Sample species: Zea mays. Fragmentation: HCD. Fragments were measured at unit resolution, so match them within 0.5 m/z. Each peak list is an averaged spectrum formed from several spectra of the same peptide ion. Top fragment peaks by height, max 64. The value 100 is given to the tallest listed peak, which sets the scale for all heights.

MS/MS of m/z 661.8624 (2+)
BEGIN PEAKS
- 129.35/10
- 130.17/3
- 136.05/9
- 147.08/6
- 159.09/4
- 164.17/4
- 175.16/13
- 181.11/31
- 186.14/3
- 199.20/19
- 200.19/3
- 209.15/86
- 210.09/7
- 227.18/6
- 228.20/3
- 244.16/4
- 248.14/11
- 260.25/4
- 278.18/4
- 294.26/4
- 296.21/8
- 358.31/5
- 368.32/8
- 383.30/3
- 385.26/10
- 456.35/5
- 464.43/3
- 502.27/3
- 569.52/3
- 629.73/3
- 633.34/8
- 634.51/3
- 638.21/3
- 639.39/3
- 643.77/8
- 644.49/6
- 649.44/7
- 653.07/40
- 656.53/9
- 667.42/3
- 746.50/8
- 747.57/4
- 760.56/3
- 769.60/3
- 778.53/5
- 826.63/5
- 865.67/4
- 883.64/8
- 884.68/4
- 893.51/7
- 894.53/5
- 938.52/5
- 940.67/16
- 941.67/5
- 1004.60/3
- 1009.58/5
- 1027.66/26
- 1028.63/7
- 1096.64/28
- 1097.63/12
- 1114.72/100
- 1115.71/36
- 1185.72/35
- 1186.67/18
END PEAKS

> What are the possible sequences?
HASSGGGLSLAPLR (prob. 0.99)

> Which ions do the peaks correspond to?
1114.72 y12, 209.15 b2, 653.07 prec-H2O(2+), 1115.71 y12+i, 1185.72 y13, 181.11 a2, 1096.64 y12-H2O, 1027.66 y11, 1186.67 y13+i, 940.67 y10, 175.16 y1, 385.26 y3, 656.53 y6, 296.21 b3, 883.64 y9, 368.32 y3-NH3, 1028.63 y11+i, 649.44 b8-H2O, 1009.58 y11-H2O, 941.67 y10+i, 826.63 y8, 938.52 b11, 456.35 y4, 884.68 y9+i, 865.67 y9-H2O, 278.18 b3-H2O, 667.42 b8, 383.30 b4, 769.60 y7, 569.52 y5

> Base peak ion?
At m/z 1114.72 the ion is y12, which denotes the last 12 residues (SSGGGLSLAPLR), charge 1+.

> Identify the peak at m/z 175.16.
The m/z 175.16 peak is y1, meaning the last residue (R), charge 1+.